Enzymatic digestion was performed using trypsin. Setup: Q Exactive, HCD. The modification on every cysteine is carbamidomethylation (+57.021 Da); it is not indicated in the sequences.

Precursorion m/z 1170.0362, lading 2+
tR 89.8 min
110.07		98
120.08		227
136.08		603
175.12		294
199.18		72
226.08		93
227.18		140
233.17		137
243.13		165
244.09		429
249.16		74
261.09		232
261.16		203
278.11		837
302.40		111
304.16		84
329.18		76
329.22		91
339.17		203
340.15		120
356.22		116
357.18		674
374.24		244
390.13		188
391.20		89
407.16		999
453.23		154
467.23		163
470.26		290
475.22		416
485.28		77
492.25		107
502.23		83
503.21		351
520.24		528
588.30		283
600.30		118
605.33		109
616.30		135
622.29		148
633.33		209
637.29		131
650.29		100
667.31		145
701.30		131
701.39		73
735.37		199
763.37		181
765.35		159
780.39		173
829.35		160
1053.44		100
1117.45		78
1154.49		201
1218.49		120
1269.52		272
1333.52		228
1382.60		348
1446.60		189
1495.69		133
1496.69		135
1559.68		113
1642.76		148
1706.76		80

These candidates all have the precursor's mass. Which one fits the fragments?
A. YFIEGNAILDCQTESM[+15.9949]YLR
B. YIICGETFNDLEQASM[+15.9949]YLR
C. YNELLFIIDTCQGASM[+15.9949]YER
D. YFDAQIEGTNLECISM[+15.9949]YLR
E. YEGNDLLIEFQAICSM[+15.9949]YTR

Choice C (YNELLFIIDTCQGASM[+15.9949]YER).

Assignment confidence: 0.99
Peaks accounted for:
- b3, 407.16
- b2, 278.11
- NEL internal, 357.18
- imm(Y), 136.08
- b4, 520.24
- NE internal, 244.09
- b4-NH3, 503.21
- y12-CH4SO, 1382.60
- y1, 175.12
- NELL internal, 470.26
- y11-CH4SO, 1269.52
- LLF internal, 374.24
- b2-NH3, 261.09
- y11, 1333.52
- imm(F), 120.08
- b5, 633.33
- LF internal, 261.16
- NEL-H2O internal, 339.17
- y10-CH4SO, 1154.49
- y12, 1446.60
- b3-NH3, 390.13
- b6-NH3, 763.37
- b6, 780.39
- EL internal, 243.13
- y3, 467.23
- y7, 829.35
- y7-CH4SO, 765.35
- y14-CH4SO, 1642.76
- LL internal, 227.18
- LF-CO internal, 233.17
- b5-NH3, 616.30
- y13-CH4SO+i, 1496.69
- y13-CH4SO, 1495.69
- y5, 701.30
- y5-CH4SO, 637.29
- y10, 1218.49
- ELL internal, 356.22
- y13, 1559.68
- a5, 605.33
- a4, 492.25
- y9-CH4SO, 1053.44
- NE-H2O internal, 226.08
- y2, 304.16
- b4-H2O, 502.23
- y14, 1706.76
- y9, 1117.45
- LL-CO internal, 199.18